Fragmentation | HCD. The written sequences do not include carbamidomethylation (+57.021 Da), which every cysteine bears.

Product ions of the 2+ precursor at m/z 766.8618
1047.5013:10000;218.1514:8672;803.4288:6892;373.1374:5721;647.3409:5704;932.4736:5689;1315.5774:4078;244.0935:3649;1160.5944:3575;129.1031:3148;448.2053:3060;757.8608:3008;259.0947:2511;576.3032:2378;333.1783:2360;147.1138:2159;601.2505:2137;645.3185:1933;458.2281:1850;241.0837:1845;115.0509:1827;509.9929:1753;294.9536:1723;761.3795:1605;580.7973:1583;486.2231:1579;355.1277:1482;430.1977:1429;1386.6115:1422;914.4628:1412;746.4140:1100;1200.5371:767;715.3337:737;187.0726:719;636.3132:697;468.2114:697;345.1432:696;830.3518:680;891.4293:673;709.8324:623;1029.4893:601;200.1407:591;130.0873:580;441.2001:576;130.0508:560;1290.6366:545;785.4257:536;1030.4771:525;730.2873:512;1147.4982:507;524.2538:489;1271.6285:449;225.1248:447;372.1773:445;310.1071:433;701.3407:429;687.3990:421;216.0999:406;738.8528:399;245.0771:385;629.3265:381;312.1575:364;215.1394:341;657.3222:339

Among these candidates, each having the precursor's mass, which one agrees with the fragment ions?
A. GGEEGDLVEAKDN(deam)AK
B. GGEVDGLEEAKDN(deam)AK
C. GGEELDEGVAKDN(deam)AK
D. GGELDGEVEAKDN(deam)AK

C, sequence GGEELDEGVAKDN(deam)AK.

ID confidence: 99%
Ions assigned:
147.1138	y1+
218.1514	y2+
333.1783	y3+
448.2053	y4+
576.3032	y5+
647.3409	y6+
746.4140	y7+
803.4288	y8+
932.4736	y9+
1047.5013	y10+
524.2538	y10++
1160.5944	y11+
580.7973	y11++
645.3185	y12++
115.0509	b2+
244.0935	b3+
373.1374	b4+
486.2231	b5+
601.2505	b6+
730.2873	b7+
1200.5371	b12+
1315.5774	b13+
1386.6115	b14+
129.1031	y1-H2O+
130.0873	y1-NH3+
200.1407	y2-H2O+
430.1977	y4-H2O+
629.3265	y6-H2O+
785.4257	y8-H2O+
914.4628	y9-H2O+
458.2281	y9-NH3++
1029.4893	y10-H2O+
1030.4771	y10-NH3+
1271.6285	y12-H2O+
636.3132	y12-H2O++
355.1277	b4-H2O+
468.2114	b5-H2O+
216.0999	a3+
345.1432	a4+
757.8608	prec-H2O++
187.0726	internal GE
241.0837	internal EE-H2O
245.0771	internal DE
259.0947	internal EE
372.1773	internal EEL